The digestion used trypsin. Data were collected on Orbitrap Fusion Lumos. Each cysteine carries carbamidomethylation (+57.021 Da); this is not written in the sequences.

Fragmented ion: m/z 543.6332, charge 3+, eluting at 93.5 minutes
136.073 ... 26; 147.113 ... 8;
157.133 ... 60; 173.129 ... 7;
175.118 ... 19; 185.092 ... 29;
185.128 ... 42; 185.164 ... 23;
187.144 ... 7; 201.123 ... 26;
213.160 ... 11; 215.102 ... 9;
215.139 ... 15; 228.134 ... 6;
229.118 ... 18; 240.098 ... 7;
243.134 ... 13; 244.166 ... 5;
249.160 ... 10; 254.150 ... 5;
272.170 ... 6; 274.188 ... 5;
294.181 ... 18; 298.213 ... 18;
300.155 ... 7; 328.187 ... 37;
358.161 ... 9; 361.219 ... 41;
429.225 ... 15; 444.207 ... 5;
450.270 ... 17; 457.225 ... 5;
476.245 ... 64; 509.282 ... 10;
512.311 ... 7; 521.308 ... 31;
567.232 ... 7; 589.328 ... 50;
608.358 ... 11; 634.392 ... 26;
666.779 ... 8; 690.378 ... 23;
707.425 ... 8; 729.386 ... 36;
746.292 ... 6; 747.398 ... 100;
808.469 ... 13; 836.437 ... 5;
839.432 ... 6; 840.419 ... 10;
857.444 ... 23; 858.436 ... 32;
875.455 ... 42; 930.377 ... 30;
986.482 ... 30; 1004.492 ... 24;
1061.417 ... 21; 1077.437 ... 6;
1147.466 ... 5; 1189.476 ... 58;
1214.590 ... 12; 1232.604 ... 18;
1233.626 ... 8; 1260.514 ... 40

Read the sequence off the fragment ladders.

The neutral mass calculated from the precursor m/z 543.6332 and charge 3+ is 1627.878 Da.

Stepping through the y ions from the C-terminus, beginning from water plus a proton (19.018):
y1 175.118: +156.100 = R
y2 274.188: +99.070 = V
y3 361.219: +87.031 = S
y4 476.245: +115.026 = D
y5 589.328: +113.083 = L/I
y6 690.378: +101.050 = T
y7 747.398: +57.020 = G
y8 875.455: +128.057 = Q
y9 1004.492: +129.037 = E
y11 1232.604: +228.112 = a gap (could be D + L/I, or E + V, or M + P, in either order)
Final y -> MH+: 396.28 = a gap (residues unknown)

Beginning at a proton (1.007), read the b ions from the N-terminus:
b2 185.128: +184.121 = a gap (could be A + L/I, in either order)
b3 298.213: +113.085 = L/I
b5 512.311: +214.098 = a gap (could be D + V, in either order)

From b 298.213, y 1232.604 and the neutral mass: 99.08 = V
From b 512.311, y 1232.604 and the neutral mass: 115.02 = D
From b 512.311, y 1004.492 and the neutral mass: 113.09 = L/I

These singly charged ions give only part of the sequence: [gap 184.121]LVDLEQGTLDSVR. Read L as L or I.

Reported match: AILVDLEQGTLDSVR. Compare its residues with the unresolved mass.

AI weighs 184.121, for the gap of 184.121.
Calculated mass 1627.878 Da; observed 1627.878 Da.

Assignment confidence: 99%
Fragment matches: {"a2": 157.13, "y1": 175.12, "b2": 185.13, "internal LV-CO": 185.16, "internal TL-CO": 187.14, "internal DL-CO": 201.12, "internal LV": 213.16, "internal VD": 215.10, "internal TL": 215.14, "internal DL": 229.12, "internal LE": 243.13, "y2": 274.19, "b3": 298.21, "internal LVD": 328.19, "internal DLE": 358.16, "y3": 361.22, "y8-H2O^2": 429.23, "internal VDLE": 457.23, "y4": 476.25, "b5": 512.31, "y5": 589.33, "y6": 690.38, "y7-H2O": 729.39, "y7": 747.40, "y8-H2O": 857.44, "y8-NH3": 858.44, "y8": 875.46, "y9-H2O": 986.48, "y9": 1004.49, "y11-H2O": 1214.59, "y11": 1232.60}